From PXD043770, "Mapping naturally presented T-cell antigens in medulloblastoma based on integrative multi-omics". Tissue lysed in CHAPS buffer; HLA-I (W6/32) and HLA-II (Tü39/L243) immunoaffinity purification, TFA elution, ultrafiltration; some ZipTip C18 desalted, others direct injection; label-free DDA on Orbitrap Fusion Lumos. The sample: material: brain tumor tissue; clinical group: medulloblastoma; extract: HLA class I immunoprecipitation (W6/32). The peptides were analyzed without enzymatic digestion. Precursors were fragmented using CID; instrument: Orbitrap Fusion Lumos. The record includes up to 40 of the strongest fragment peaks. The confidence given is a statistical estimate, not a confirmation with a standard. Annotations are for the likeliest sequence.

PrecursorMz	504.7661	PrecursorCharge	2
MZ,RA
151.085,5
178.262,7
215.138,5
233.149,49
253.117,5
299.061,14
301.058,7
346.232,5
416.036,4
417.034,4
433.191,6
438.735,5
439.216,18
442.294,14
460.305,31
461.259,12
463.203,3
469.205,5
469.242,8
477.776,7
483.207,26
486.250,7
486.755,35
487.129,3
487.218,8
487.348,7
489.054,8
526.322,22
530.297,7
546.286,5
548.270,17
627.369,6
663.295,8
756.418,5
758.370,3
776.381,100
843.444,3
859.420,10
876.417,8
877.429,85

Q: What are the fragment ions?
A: 253.117: y2 | 483.207: y4 | 526.322: b5 | 627.369: b6 | 756.418: b7 | 843.444: b8 | 877.429: y8-H2O

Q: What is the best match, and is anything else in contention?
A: {"IAVEITESF": "99%"}

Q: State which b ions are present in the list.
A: b5, b6, b7 and b8.

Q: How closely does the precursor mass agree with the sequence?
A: Error +0.1 ppm vs. calculated m/z 504.7660.